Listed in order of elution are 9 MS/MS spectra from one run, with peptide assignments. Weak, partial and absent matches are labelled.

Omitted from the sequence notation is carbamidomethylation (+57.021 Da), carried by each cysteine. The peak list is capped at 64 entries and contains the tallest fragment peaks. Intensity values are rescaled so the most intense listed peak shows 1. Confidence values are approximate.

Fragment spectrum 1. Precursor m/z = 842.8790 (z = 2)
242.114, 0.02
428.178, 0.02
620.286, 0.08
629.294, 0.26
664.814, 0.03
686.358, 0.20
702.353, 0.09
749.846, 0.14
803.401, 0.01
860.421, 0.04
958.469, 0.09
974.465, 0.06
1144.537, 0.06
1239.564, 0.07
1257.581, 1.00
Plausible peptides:
1. GEP(+15.99)GAPGENGTP(+15.99)GQTGAR 35%
Assignments:
ion	m/z
y13	1257.58
y13^2	629.29
y16^2	749.85
y7	702.35
y13-H2O^2	620.29
y13-H2O	1239.56
y10	974.47
y9	860.42
y14^2	664.81
b5	428.18
int(P(+15.99)GA)	242.11
y8	803.40

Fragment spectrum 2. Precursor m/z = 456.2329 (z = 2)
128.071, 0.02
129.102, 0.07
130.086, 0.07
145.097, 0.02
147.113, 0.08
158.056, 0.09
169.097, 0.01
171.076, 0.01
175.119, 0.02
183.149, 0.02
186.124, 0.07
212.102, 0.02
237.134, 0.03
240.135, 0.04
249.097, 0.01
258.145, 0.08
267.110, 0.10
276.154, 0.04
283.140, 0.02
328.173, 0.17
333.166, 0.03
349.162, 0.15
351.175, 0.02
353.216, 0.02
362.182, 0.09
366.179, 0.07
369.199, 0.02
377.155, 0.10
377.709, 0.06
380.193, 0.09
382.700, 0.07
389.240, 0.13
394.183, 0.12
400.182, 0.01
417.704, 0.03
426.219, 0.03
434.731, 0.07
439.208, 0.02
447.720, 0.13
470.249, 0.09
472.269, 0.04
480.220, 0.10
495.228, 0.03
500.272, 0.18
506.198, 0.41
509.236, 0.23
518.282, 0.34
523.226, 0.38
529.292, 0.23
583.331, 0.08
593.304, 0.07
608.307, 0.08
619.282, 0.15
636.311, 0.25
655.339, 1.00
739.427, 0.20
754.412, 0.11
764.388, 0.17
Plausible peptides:
1. (+43.01)-NVHELEK 90%
Assignments:
ion	m/z
y5	655.34
b4-NH3	506.20
b4	523.23
y4	518.28
b5	636.31
int(HELE)	509.24
y4-H2O	500.27
y5^2	328.17
b5-NH3	619.28
y3	389.24
prec-NH3^2	447.72
b3	394.18
y6	754.41
b3-NH3	377.16
int(HE)	267.11
int(HEL-H2O)	362.18
b1	158.06
int(HEL)	380.19
y1	147.11
y2-H2O	258.15
int(VHE)	366.18
y1-H2O	129.10
y1-NH3	130.09
y6^2	377.71
y2	276.15
a4	495.23
int(VH)	237.13
y6-NH3^2	369.20
int(HE-H2O)	249.10

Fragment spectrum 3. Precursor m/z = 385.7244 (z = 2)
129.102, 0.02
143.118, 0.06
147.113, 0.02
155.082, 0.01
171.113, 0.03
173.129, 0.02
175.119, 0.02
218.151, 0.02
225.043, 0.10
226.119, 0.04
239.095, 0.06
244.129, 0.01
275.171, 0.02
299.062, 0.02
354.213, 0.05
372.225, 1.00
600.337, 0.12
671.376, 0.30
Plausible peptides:
1. VALDPGAK 99%
Assignments:
ion	m/z
y4	372.23
y7	671.38
y6	600.34
a2	143.12
y4-H2O	354.21
int(PGA)	226.12
b2	171.11
y2	218.15
y1	147.11
y1-H2O	129.10
y3	275.17
y5^2	244.13
int(PG)	155.08

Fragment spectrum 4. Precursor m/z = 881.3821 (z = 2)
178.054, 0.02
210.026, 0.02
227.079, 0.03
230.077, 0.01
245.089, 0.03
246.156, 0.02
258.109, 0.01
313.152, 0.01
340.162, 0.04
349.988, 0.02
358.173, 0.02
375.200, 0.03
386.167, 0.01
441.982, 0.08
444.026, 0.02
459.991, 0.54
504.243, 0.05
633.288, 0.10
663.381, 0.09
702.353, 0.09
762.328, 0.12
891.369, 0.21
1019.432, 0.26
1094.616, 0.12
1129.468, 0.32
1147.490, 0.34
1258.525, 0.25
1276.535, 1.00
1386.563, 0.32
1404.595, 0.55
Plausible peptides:
1. (+43.01)-NSLQEQQEEEEEAR 85%
Assignments:
ion	m/z
y10	1276.54
y11	1404.60
y9	1147.49
b9	1129.47
y8	1019.43
b10	1258.53
y7	891.37
y6	762.33
y5	633.29
y4	504.24
b3-H2O	340.16
b2-H2O	227.08
b2	245.09
y3	375.20
b3	358.17
y2	246.16
int(QE)	258.11
int(QEQ)	386.17

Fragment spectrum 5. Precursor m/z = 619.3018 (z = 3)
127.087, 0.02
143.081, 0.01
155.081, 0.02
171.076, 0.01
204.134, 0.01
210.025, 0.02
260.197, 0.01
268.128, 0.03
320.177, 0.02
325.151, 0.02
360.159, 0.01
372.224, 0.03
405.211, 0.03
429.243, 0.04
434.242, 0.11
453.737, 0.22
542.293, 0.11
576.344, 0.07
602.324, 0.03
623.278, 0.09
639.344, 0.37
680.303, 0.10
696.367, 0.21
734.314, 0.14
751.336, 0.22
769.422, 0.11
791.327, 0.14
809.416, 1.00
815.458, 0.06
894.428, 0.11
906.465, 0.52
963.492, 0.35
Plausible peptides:
1. VGPPGSNGNP(+15.99)GPP(+15.99)GPPGPSGK 20%
2. VGPP(+15.99)GSNGNPGPP(+15.99)GPPGPSGK 15%
Same sequence; the site is what is uncertain.
Assignments, assuming the first:
ion	m/z
y9	809.42
y10	906.47
y7	639.34
y11	963.49
y10^2	453.74
y8	696.37
y6	542.29
int(P(+15.99)GP)	268.13
y9^2	405.21
int(GPP(+15.99)G)	325.15
y7^2	320.18
int(GP)	155.08
int(GP-CO)	127.09
int(P(+15.99)G)	171.08
y2	204.13
int(P(+15.99)G-CO)	143.08

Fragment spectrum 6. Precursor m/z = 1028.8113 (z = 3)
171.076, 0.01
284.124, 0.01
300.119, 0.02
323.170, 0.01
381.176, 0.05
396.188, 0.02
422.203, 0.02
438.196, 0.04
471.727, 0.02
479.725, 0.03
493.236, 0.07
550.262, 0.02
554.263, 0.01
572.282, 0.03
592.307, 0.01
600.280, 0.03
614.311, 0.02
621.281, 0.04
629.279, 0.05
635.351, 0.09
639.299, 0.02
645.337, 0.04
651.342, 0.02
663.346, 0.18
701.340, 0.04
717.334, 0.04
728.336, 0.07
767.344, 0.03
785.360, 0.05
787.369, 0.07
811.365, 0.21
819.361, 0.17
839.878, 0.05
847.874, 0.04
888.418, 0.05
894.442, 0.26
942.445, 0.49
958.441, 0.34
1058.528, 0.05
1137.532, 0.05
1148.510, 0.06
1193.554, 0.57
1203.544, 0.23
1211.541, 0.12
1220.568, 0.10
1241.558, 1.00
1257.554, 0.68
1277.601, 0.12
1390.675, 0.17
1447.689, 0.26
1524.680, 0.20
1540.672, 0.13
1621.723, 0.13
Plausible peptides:
1. GLP(+15.99)GPPGAP(+15.99)GPQGFQGPP(+15.99)GEP(+15.99)GEP(+15.99)GASGPMGPR 35%
Assignments:
ion	m/z
y13	1241.56
y10	942.45
b16	1447.69
b8	663.35
b15	1390.68
y17^2	819.36
y16	1540.67
y25^2	1211.54
a8	635.35
b12	1058.53
y13^2	621.28
y18^2	847.87
b8-H2O	645.34
y7	701.34
int(P(+15.99)GPQGF)	600.28
y6	614.31
int(P(+15.99)GE)	300.12
y10^2	471.73
int(P(+15.99)GPQ)	396.19
int(P(+15.99)GPPG)	422.20
b7	592.31
int(P(+15.99)G)	171.08
b4-H2O	323.17

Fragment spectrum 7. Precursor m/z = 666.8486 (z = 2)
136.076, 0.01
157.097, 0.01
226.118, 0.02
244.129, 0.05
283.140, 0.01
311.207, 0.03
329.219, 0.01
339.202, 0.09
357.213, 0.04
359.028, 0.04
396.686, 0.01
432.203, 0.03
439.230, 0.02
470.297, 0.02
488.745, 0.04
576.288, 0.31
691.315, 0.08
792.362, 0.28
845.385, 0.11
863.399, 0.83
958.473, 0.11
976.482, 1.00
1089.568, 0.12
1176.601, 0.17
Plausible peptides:
1. (+43.01)-LSIIATDHTYR 85%
Assignments:
ion	m/z
y8	976.48
y7	863.40
y4	576.29
y6	792.36
y10	1176.60
y9	1089.57
y8-H2O	958.47
y7-H2O	845.39
b3-H2O	339.20
y5	691.32
b2	244.13
b3	357.21
y8^2	488.75
y7^2	432.20
b2-H2O	226.12
b4	470.30
y3	439.23
b1	157.10
a3	329.22
immonium Y	136.08
y6^2	396.69

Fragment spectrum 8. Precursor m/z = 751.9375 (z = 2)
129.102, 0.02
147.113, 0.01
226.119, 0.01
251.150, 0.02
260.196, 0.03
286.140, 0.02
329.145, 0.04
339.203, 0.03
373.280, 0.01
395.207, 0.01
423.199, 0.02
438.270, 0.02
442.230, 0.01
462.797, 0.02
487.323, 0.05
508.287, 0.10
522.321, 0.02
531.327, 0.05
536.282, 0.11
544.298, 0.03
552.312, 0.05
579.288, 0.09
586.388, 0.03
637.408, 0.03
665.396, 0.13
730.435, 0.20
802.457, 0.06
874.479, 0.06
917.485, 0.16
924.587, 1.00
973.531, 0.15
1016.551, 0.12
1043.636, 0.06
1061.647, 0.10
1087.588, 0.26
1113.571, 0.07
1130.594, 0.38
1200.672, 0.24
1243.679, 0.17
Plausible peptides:
1. (+43.01)-IGDLHPQIVNLLK 85%
Assignments:
ion	m/z
y8	924.59
b10	1130.59
b11	1243.68
b8	917.49
int(PQIVNL)	665.40
b9	1016.55
y9	1061.65
b5	579.29
b10-NH3	1113.57
int(PQIVN)	552.31
y9^2	531.33
y4	487.32
b3	329.15
y5	586.39
int(PQI)	339.20
y2	260.20
int(PQIV)	438.27
int(GDLH)	423.20
int(GDL)	286.14
a1	129.10
int(LH)	251.15
y8^2	462.80
y1	147.11
int(PQ)	226.12
b4	442.23
y3	373.28

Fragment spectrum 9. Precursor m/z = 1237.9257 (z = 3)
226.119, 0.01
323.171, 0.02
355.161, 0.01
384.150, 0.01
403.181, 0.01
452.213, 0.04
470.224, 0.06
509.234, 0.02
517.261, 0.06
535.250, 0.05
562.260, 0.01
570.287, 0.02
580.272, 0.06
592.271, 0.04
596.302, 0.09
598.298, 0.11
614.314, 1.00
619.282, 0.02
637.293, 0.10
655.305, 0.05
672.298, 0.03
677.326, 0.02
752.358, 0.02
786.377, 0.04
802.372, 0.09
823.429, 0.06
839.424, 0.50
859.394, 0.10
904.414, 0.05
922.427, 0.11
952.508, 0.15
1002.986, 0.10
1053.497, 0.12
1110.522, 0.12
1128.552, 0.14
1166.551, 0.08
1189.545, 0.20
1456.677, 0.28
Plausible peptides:
1. TGDAGPVGPP(+15.99)GPP(+15.99)GP(+15.99)PGPPGPPSAGFDFSFLPQPP(+15.99)QEK 15%
2. TGDAGPVGPP(+15.99)GP(+15.99)PGPP(+15.99)GPPGPPSAGFDFSFLPQPP(+15.99)QEK 15%
Same sequence; the site is what is uncertain.
Assignments, assuming the first:
ion	m/z
y5	614.31
y7	839.42
b17	1456.68
b14	1189.55
y8	952.51
y21^2	1128.55
b11	922.43
b8-H2O	637.29
y18^2	1002.99
y5-H2O	596.30
y4	517.26
b7-H2O	580.27
b11-H2O	904.41
int(PP(+15.99)GPP(+15.99)G)	535.25
b8	655.31
b9	752.36
int(PQP)	323.17
int(PQ)	226.12
b5-H2O	384.15

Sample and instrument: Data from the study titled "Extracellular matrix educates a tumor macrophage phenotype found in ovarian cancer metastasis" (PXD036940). Species sampled: Homo sapiens. Conditions of this sample: clinical group: ovarian cancer metastasis; extract: ECM enrichment, urea solubilization, trypsin digest. The peptides come from proteins digested with trypsin. These spectra were measured on Q Exactive.